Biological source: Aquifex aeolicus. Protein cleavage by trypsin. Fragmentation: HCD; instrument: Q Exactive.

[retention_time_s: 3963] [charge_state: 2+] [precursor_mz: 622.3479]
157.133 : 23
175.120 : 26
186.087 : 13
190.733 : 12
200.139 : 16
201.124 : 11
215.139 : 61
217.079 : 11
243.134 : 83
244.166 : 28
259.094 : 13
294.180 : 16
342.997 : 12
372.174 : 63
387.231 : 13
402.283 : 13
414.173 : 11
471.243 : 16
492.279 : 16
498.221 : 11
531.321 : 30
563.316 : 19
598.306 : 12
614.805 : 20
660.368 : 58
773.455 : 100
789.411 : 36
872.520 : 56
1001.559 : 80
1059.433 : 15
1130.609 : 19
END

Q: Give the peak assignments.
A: {"175.120": "y1 +R", "402.283": "y3 +VK", "531.321": "y4 +E", "660.368": "y5 +E", "773.455": "y6 +L", "387.231": "y6^2", "872.520": "y7 +V", "1001.559": "y8 +E", "1130.609": "y9 +E", "243.134": "b2 +LE", "372.174": "b3 +E", "471.243": "b4 +V", "492.279": "y8-18^2", "215.139": "a2", "259.094": "int EE"}

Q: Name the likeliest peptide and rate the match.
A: LEEVLEEVKR 99%

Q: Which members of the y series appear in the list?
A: y1, y3, y4, y5, y6, y7, y8 and y9.

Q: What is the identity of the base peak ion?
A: Identity of m/z 773.455: y6 - the last 6 residues (LEEVKR), charge 1+.

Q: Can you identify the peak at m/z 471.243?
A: The identity of the m/z 471.243 peak is b4: the first 4 residues (LEEV), charge 1+.